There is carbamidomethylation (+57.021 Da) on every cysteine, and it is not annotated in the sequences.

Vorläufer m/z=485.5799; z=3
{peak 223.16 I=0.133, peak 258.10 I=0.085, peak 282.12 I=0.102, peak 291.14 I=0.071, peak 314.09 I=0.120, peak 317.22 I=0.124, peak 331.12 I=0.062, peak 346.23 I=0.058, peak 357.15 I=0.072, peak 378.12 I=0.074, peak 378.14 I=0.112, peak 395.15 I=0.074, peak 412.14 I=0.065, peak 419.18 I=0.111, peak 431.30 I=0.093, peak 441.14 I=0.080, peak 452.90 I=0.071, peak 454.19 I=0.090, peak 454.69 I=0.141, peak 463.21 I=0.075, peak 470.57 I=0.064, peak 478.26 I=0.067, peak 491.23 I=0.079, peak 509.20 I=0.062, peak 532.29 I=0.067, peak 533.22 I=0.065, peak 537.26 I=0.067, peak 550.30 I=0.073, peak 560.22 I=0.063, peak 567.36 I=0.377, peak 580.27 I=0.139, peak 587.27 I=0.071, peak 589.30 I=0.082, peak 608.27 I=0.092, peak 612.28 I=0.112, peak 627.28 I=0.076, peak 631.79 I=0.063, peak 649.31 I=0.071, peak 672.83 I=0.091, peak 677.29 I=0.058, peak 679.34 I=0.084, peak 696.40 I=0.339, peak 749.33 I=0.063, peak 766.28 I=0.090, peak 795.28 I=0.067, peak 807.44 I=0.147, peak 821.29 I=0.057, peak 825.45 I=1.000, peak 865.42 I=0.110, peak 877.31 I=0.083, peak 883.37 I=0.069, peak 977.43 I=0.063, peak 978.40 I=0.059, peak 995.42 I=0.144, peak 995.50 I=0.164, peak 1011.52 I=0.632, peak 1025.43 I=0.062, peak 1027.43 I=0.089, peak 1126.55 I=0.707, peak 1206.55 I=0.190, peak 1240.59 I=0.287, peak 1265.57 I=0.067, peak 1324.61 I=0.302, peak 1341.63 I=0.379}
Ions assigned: 317.22 [y3], 567.36 [y5], 612.28 [b5-H2O], 696.40 [y6], 807.44 [y7-H2O], 825.45 [y7], 1011.52 [y8], 1025.43 [b8], 1126.55 [y9], 1240.59 [y10], 1324.61 [y11-NH3], 1341.63 [y11]
What it could be: {"LTNDWEEHLAVK": 0.99}
Modified residues: none | Precursor error: -1.6 ppm | Taxon: Mus musculus | Measured neutral mass: 1453.718 Da | Peptide ends: one end was not made by the enzyme | Stretches of unproven order: A10-K12

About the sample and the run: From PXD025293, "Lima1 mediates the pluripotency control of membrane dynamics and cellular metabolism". In terms of species, the sample is from Mus musculus. The digesting enzyme was trypsin. The instrument in this experiment was timsTOF Pro. Charge deconvolution was applied to those fragments whose charge was readable.